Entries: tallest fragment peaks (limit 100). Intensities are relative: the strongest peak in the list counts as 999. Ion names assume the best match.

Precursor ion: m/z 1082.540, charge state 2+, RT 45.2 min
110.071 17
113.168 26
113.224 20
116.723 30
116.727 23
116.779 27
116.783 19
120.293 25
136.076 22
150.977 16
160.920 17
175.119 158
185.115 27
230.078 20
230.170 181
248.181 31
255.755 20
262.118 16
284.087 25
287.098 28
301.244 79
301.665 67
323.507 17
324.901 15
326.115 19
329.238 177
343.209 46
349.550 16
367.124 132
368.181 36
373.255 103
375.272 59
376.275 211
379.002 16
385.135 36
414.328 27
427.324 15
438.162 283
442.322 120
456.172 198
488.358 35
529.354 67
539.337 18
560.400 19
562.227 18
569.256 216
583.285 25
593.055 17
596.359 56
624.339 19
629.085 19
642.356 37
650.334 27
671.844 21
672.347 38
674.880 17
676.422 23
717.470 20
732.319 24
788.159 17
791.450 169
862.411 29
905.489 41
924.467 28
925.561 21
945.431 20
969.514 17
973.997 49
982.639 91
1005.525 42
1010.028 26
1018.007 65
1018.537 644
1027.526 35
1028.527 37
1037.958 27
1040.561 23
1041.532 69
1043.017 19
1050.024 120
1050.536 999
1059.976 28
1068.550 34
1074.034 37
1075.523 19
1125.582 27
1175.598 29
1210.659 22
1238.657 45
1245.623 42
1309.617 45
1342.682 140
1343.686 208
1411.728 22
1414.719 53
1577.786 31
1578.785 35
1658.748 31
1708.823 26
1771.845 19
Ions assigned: 175.119 (y1) | 373.255 (y3) | 329.238 (b1) | 442.322 (b2) | 529.354 (b3) | 676.422 (b4) | 791.450 (b5) | 905.489 (b6) | 1068.550 (b7) | 1125.582 (b8) | 1238.657 (b9) | 862.411 (y8-CH4SO) | 1309.617 (y12-CH4SO) | 1658.748 (y15-CH4SO) | 1050.536 (b7-H2O) | 301.244 (a1) | 414.328 (a2) | 1040.561 (a7) | 1210.659 (a9) | 136.076 (imm(Y)) | 230.170 (cleaved tag)
Candidate: (+229.16)-VISFDNYGIGM(+15.99)M(+15.99)SDVVR
Estimated confidence: very high, 99%
Lower-ranked matches: nothing close
PTMs: a TMT 6/10/11-plex tag on the N-terminus, oxidation on M11 and oxidation on M12 | Molecular formula: C91[13C]4H151N22[15N]O30S2 | Matched intensity: 37% | Cleavages seen: 11 of 16 | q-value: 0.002 | Neutral mass: 2163.065 Da

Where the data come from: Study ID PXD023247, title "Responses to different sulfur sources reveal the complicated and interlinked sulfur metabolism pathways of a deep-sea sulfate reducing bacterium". Organism(s): Oceanidesulfovibrio marinus. The sample: run type: fraction series; strain: CS1; material: cells. Proteins were digested with trypsin. The fragmentation method was HCD, and the measurements were made on Q Exactive Plus.